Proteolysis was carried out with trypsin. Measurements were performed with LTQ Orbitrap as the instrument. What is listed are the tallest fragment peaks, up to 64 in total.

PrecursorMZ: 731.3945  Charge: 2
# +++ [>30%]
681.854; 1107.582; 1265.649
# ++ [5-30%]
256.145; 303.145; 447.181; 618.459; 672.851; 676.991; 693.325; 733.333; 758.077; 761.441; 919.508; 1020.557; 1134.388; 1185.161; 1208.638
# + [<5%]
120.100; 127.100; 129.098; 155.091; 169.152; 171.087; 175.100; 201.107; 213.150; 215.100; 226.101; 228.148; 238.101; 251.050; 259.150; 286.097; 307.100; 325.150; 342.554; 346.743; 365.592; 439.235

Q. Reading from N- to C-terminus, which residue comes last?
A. Arginine (R)

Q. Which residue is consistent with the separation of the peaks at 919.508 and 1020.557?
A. A residue mass of 101.048, that of threonine (T), matches the observed gap of 101.049.

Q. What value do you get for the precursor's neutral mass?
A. M = (m/z − 1.00728) × 2 = 1460.774 Da.

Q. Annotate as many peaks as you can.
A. y14-H2O++ = 672.851; y14++ = 681.854; y7+ = 761.441; y9+ = 919.508; y10+ = 1020.557; y11+ = 1107.582; y12+ = 1208.638; y13+ = 1265.649

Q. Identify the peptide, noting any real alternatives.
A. {"VPGTSTSATLTGLTR": 0.99}